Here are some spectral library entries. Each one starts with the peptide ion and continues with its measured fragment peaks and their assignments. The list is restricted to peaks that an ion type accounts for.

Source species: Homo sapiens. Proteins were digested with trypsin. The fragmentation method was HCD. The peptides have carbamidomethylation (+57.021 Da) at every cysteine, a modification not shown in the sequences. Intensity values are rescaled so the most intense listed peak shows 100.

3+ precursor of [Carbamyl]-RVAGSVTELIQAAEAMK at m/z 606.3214
129.102, 16 <y1-H2O>; 130.086, 11 <y1-NH3>; 147.112, 19 <y1>; 201.123, 8 <internal-VT>; 213.087, 9 <internal-TE-H2O>; 231.096, 10 <internal-TE>; 242.148, 9 <internal-IQ>; 278.152, 12 <y2>
348.691, 23 <b7-H2O(2+)>; 349.189, 23 <y3>; 357.696, 9 <b7(2+)>; 365.678, 8 <y7-H2O(2+)>; 413.212, 21 <b8-H2O(2+)>; 478.230, 13 <y4>; 478.761, 9 <b9(2+)>; 514.272, 23 <b5>
549.267, 23 <y5>; 613.339, 29 <b6>; 620.304, 39 <y6>; 696.375, 24 <b7-H2O>; 714.388, 15 <b7>; 730.345, 10 <y7-H2O>; 731.337, 31 <y7-NH3>; 748.364, 43 <y7>
815.431, 10 <a8>; 826.401, 12 <b8-NH3>; 843.426, 100 <b8>; 861.444, 31 <y8>; 956.512, 44 <b9>; 974.530, 10 <y9>; 1069.602, 10 <b10>
Confidence: secure